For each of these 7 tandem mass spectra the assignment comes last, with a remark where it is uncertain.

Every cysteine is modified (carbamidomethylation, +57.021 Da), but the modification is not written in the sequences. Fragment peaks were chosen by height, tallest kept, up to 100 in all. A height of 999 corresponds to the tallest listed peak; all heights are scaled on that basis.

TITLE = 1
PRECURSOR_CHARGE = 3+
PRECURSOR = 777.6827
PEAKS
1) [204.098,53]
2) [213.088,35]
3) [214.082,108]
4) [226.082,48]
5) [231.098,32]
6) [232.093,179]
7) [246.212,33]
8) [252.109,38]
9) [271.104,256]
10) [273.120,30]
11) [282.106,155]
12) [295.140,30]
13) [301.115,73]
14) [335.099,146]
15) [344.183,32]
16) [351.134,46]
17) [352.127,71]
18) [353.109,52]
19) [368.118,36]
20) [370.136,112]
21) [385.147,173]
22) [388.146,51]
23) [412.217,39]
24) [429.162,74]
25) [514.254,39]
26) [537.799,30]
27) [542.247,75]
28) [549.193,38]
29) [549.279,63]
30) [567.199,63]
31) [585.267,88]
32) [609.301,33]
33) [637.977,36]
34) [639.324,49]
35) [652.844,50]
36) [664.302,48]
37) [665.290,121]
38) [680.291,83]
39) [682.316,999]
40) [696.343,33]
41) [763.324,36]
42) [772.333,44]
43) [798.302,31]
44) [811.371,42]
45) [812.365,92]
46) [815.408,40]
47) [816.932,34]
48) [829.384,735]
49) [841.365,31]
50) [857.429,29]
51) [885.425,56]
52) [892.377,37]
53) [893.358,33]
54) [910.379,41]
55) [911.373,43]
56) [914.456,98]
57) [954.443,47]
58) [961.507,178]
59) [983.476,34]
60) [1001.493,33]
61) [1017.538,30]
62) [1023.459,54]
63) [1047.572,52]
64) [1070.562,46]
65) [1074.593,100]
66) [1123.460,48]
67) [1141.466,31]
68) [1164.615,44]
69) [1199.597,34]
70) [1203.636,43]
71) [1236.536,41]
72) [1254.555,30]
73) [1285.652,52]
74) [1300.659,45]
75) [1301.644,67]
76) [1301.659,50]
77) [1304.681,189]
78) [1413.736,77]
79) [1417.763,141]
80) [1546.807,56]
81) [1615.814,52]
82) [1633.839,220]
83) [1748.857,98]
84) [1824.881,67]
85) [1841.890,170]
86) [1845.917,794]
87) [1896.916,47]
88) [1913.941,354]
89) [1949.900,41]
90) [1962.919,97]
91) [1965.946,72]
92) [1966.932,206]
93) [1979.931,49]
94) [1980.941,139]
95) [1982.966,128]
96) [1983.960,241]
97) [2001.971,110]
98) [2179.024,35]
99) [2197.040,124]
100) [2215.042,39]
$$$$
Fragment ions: {"271.10": "y2+ +HD", "385.15": "y3+ +N", "585.27": "y5+ +SI", "682.32": "y6+ +P", "829.38": "y7+ +F", "961.51": "y8+ +K[Label:2H(4)]", "1074.59": "y9+ +L", "537.80": "y9++", "1203.64": "y10+ +E", "1304.68": "y11+ +T", "652.84": "y11++", "1417.76": "y12+ +I", "1546.81": "y13+ +E", "1633.84": "y14+ +S", "1748.86": "y15+ +D", "1845.92": "y16+ +P", "232.09": "b3+ +SGS", "368.12": "y3-NH3+", "664.30": "y6-H2O+", "665.29": "y6-NH3+", "811.37": "y7-H2O+", "812.37": "y7-NH3+", "914.46": "y16-H2O++", "2001.97": "y18-H3PO4+", "1001.49": "y18-H3PO4++", "214.08": "b3-H2O+", "301.12": "b4-H2O+", "388.15": "b5-H3PO4+", "204.10": "a3+", "213.09": "internal PD", "231.10": "internal TE", "246.21": "internal LK[Label:2H(4)]", "252.11": "internal NH", "344.18": "internal EIT", "412.22": "internal PSIN", "429.16": "internal PDSE", "542.25": "internal PDSEI", "549.28": "internal PSINH"}
Interpretation: SGSSS[Phospho]PDSEITELK[Label:2H(4)]FPSINHD
Confidence: possible
Competing matches: SGSS[Phospho]SPDSEITELK[Label:2H(4)]FPSINHD [unlikely]
The fragments leave the site open.

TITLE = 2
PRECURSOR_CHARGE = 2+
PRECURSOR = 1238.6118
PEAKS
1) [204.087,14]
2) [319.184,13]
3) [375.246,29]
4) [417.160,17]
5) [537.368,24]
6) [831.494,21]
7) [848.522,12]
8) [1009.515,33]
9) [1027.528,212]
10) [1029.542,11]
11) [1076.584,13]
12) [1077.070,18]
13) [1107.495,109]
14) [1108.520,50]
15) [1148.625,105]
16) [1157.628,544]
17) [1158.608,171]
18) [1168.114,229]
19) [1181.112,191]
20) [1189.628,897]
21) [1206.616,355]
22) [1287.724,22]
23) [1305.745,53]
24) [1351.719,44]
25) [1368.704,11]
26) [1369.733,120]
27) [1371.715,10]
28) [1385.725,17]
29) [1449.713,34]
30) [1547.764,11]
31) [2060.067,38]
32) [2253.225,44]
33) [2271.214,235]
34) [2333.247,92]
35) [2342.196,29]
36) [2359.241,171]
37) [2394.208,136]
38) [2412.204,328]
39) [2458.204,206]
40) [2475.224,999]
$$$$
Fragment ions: {"375.25": "y3+ +PPR[Label:13C(6)]", "537.37": "y4+ +R[Label:13C(6)]", "1369.73": "y12+", "2060.07": "y19+", "417.16": "b3+ +SR[Label:13C(6)]S[Phospho]", "1107.50": "b10+", "848.52": "y7-H2O+", "1351.72": "y12-H2O+", "319.18": "b3-H3PO4+", "1009.52": "b10-H3PO4+", "1189.63": "prec-H3PO4++", "1206.62": "prec-CH4SO++"}
Interpretation: SR[Label:13C(6)]S[Phospho]PGPPQVDGTPTM[Oxidation]SLER[Label:13C(6)]PPR[Label:13C(6)]
Confidence: unlikely
Competing matches: S[Phospho]R[Label:13C(6)]SPGPPQVDGTPTM[Oxidation]SLER[Label:13C(6)]PPR[Label:13C(6)] [unlikely]
The fragments leave the site open.

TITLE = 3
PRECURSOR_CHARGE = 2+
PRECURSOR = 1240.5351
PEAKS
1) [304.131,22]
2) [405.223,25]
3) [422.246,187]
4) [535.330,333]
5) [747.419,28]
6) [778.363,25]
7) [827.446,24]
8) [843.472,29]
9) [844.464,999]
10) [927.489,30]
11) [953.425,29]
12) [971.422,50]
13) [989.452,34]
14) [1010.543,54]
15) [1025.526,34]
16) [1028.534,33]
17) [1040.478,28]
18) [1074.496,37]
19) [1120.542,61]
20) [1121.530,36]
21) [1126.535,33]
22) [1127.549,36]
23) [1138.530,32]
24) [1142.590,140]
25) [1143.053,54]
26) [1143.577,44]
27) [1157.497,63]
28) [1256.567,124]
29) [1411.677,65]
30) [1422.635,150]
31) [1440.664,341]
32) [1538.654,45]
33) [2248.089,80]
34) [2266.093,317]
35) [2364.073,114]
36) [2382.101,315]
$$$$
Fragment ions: {"422.25": "y4+", "535.33": "y5+ +I", "747.42": "y7+ +PD", "844.46": "y8+ +P", "1126.54": "y10+ +TT[Phospho]", "1411.68": "y12+ +WV", "989.45": "y18++", "405.22": "y4-NH3+", "827.45": "y8-NH3+", "927.49": "y9-H3PO4+", "1074.50": "y20-H3PO4++", "304.13": "b3-H3PO4+", "971.42": "b10-H3PO4+", "1157.50": "b11-H3PO4+", "1256.57": "b12-H3PO4+", "1538.65": "b14-H3PO4+"}
Interpretation: SFS[Phospho]TGSDLGHWVTT[Phospho]PPDIPGSR[Label:13C(6)]
Confidence: possible
Competing matches: SFST[Phospho]GSDLGHWVTT[Phospho]PPDIPGSR[Label:13C(6)] [unlikely]; SFSTGS[Phospho]DLGHWVTT[Phospho]PPDIPGSR[Label:13C(6)] [unlikely]; S[Phospho]FSTGSDLGHWVTT[Phospho]PPDIPGSR[Label:13C(6)] [unlikely]
The fragments leave the site open.

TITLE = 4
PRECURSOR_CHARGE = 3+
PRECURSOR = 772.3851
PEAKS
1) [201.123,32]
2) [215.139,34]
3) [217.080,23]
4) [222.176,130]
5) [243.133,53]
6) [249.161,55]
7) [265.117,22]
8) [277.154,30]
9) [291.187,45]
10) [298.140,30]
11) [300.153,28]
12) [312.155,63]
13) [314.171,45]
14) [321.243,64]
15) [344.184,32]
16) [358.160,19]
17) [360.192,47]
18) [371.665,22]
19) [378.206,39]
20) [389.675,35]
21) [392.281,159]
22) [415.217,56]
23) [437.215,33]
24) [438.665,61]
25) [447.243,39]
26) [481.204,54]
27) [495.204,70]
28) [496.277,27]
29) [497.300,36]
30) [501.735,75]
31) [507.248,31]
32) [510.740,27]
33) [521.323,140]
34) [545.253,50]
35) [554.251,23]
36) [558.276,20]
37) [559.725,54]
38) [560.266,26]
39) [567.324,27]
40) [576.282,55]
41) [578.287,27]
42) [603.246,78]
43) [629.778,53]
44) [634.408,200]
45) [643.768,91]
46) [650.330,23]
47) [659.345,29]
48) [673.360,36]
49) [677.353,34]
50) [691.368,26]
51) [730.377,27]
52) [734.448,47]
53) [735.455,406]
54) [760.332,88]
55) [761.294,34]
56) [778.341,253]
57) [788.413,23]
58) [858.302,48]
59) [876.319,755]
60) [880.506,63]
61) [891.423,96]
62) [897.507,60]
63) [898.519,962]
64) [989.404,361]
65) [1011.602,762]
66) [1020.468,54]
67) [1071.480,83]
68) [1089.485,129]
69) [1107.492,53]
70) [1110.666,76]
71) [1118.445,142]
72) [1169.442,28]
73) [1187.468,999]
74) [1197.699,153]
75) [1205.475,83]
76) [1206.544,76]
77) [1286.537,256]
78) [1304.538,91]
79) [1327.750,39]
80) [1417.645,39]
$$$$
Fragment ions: {"222.18": "y2+ +AK[Label:2H(4)]", "321.24": "y3+ +V", "392.28": "y4+ +A", "521.32": "y5+ +E", "634.41": "y6+ +I", "735.46": "y7+ +T", "898.52": "y8+ +Y", "1011.60": "y9+ +I", "1110.67": "y10+ +V", "1197.70": "y11+ +S", "291.19": "b2+ +R[Label:13C(6)]Q", "761.29": "b6+", "876.32": "b7+ +D", "438.67": "b7++", "989.40": "b8+ +I", "495.20": "b8++", "1118.45": "b9+ +E", "559.73": "b9++", "1205.48": "b10+ +S", "603.25": "b10++", "1304.54": "b11+ +V", "1417.65": "b12+ +I", "880.51": "y8-H2O+", "497.30": "y9-H2O++", "447.24": "b4-H3PO4+", "576.28": "b5-H3PO4+", "778.34": "b7-H3PO4+", "858.30": "b7-H2O+", "389.68": "b7-H3PO4++", "891.42": "b8-H3PO4+", "1020.47": "b9-H3PO4+", "510.74": "b9-H3PO4++", "1107.49": "b10-H3PO4+", "1187.47": "b10-H2O+", "554.25": "b10-H3PO4++", "1286.54": "b11-H2O+", "643.77": "b11-H2O++", "215.14": "internal TI", "217.08": "internal ES", "243.13": "internal IE", "249.16": "internal IY-CO", "265.12": "internal YT", "277.15": "internal IY", "300.15": "internal EAV", "314.17": "internal IEA", "344.18": "internal TIE", "358.16": "internal DIE", "415.22": "internal TIEA", "507.25": "internal YTIE"}
Interpretation: R[Label:13C(6)]QSS[Phospho]ESDIESVIYTIEAVAK[Label:2H(4)]
Confidence: possible
Competing matches: R[Label:13C(6)]QS[Phospho]SESDIESVIYTIEAVAK[Label:2H(4)] [possible]
The fragments leave the site open.

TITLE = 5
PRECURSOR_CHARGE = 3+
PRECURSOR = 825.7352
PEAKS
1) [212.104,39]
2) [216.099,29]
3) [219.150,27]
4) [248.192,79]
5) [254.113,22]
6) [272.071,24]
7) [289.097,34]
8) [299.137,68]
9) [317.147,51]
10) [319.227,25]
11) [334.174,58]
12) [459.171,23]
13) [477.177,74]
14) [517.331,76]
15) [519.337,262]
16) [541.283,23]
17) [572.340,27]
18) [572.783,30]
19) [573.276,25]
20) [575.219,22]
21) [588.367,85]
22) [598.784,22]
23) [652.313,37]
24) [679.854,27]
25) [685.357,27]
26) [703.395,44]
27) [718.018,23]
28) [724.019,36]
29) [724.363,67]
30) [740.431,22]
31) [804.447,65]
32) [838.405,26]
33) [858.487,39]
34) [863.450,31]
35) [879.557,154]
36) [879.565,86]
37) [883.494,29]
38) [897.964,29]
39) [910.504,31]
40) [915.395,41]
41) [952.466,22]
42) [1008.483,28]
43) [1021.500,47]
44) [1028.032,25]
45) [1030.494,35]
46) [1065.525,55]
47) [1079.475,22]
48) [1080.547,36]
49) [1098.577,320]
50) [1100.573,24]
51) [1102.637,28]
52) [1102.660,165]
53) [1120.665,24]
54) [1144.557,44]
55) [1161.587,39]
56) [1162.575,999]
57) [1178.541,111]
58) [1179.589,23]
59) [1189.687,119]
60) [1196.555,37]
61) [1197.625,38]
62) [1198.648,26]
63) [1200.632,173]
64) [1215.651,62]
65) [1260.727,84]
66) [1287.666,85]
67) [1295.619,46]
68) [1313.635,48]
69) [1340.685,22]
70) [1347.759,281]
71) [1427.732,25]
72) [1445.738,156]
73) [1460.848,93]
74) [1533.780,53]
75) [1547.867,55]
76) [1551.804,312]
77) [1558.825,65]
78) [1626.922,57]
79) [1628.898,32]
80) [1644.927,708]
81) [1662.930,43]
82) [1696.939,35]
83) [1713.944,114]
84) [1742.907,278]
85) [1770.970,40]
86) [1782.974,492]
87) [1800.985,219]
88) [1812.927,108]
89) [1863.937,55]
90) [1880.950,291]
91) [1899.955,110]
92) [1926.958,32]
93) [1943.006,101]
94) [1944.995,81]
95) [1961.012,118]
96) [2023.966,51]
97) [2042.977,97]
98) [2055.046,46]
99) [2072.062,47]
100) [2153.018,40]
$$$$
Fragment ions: {"248.19": "y2+ +PK[Label:2H(4)]", "517.33": "y5+ +PTA", "588.37": "y6+ +A", "703.40": "y7+ +D", "804.45": "y8+ +T", "1065.53": "y10+ +NM[Oxidation]", "1162.58": "y11+ +P", "319.23": "b3+ +VSK[Label:2H(4)]", "838.41": "b8+", "1313.64": "b13+", "1098.58": "y11-CH4SO+", "1144.56": "y11-H2O+", "572.78": "y11-H2O++", "573.28": "y11-NH3++", "572.34": "b6-H3PO4+", "740.43": "b8-H3PO4+", "1008.48": "b10-H2O+", "1196.56": "b12-H2O+", "598.78": "b12-H2O++", "1215.65": "b13-H3PO4+", "1295.62": "b13-H2O+", "575.22": "internal PNM[Oxidation]TD"}
Interpretation: VSK[Label:2H(4)]S[Phospho]PSPASTSTVPNM[Oxidation]TDAPTAPK[Label:2H(4)]
Confidence: possible
Competing matches: VSK[Label:2H(4)]SPS[Phospho]PASTSTVPNM[Oxidation]TDAPTAPK[Label:2H(4)] [unlikely]; VS[Phospho]K[Label:2H(4)]SPSPASTSTVPNM[Oxidation]TDAPTAPK[Label:2H(4)] [unlikely]
The fragments leave the site open.

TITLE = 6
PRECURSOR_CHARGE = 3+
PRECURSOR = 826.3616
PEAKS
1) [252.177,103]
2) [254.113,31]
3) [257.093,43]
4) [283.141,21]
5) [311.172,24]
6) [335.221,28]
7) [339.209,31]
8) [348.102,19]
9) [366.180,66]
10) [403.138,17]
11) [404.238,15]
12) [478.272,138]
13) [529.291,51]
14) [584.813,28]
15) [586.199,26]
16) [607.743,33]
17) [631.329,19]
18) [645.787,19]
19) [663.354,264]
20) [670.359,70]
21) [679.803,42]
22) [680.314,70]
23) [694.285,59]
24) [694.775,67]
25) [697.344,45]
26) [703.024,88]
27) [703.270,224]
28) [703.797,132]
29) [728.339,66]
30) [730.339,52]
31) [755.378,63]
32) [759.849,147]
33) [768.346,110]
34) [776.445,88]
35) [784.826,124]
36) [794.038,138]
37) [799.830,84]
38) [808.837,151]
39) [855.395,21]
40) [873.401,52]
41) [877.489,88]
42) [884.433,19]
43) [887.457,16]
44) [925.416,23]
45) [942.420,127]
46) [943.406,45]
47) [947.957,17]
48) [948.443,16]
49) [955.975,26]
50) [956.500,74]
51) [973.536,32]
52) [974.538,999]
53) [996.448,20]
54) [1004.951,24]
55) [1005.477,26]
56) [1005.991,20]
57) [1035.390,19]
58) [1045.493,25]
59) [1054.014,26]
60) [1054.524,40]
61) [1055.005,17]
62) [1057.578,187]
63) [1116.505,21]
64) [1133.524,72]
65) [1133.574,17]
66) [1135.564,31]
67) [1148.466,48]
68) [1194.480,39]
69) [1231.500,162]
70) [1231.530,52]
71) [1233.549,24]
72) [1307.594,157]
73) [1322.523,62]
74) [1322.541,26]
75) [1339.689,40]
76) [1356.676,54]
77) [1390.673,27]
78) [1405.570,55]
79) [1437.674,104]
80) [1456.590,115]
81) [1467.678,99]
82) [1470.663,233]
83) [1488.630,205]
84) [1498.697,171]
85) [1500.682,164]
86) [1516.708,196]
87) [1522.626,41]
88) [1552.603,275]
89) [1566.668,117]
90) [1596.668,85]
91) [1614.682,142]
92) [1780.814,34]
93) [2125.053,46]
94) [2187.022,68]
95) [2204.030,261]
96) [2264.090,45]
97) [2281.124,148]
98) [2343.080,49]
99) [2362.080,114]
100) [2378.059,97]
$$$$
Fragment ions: {"252.18": "y2+ +AR[Label:13C(6)]", "478.27": "y4+ +PE", "663.35": "y6+ +GQ", "776.45": "y7+ +L", "877.49": "y8+ +T", "974.54": "y9+ +P", "1437.67": "y13+", "768.35": "y20+++", "873.40": "b8+", "1194.48": "b11+ +S[Phospho]PG", "1322.52": "b12+ +Q", "1057.58": "y10-H3PO4+", "529.29": "y10-H3PO4++", "1339.69": "y13-H3PO4+", "670.36": "y13-H3PO4++", "1780.81": "y16-H3PO4+", "1004.95": "y18-H3PO4++", "254.11": "b3-H2O+", "855.40": "b8-H2O+", "942.42": "b9-H3PO4+", "1405.57": "b13-H3PO4+", "283.14": "internal PGQ", "311.17": "internal PVN"}
Interpretation: SSPVNNHHS[Phospho]PGQT[Phospho]PTLGQPEAR[Label:13C(6)]
Confidence: probable
Mass error: +0.0 ppm
Intensity explained: 32%
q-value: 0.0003

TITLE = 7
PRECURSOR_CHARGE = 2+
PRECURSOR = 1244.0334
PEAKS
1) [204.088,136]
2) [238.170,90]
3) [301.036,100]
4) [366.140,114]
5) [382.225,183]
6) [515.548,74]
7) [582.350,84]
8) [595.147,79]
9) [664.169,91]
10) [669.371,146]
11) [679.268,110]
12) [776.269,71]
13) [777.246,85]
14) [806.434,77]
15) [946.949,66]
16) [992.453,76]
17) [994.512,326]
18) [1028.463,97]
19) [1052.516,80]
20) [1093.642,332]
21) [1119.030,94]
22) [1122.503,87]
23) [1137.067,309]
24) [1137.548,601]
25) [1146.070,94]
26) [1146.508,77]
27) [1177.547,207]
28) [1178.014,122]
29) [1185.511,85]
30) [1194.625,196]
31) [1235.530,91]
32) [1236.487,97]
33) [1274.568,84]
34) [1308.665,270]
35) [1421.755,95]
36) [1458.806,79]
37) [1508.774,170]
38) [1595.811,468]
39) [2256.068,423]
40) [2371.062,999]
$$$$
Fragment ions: {"238.17": "y2+ +SK[Label:2H(4)]", "382.23": "y4+ +GS", "669.37": "y7+ +SSI", "806.43": "y8+ +H", "994.51": "y10+ +TS", "1194.63": "y12+ +SI", "1308.67": "y13+ +N", "1421.76": "y14+ +L", "1508.77": "y15+ +S", "1595.81": "y16+ +S", "1235.53": "prec-NH3++"}
Interpretation: QNS[Phospho]S[Phospho]DSISSLNSITSHSSIGSSK[Label:2H(4)]
Confidence: possible
Competing matches: QNS[Phospho]SDS[Phospho]ISSLNSITSHSSIGSSK[Label:2H(4)] [unlikely]; QNSS[Phospho]DS[Phospho]ISSLNSITSHSSIGSSK[Label:2H(4)] [unlikely]
The fragments leave the site open.

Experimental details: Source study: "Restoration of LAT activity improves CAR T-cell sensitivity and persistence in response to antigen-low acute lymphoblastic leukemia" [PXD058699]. Sample from Homo sapiens. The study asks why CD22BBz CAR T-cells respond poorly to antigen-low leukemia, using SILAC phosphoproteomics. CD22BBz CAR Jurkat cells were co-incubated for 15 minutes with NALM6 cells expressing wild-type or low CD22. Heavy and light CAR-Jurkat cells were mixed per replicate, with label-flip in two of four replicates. Proteins were proteolysed with trypsin. Source instrument: Q Exactive HF-X. The peak lists were processed by MaxQuant, which moves fragments of known charge to their 1+ m/z.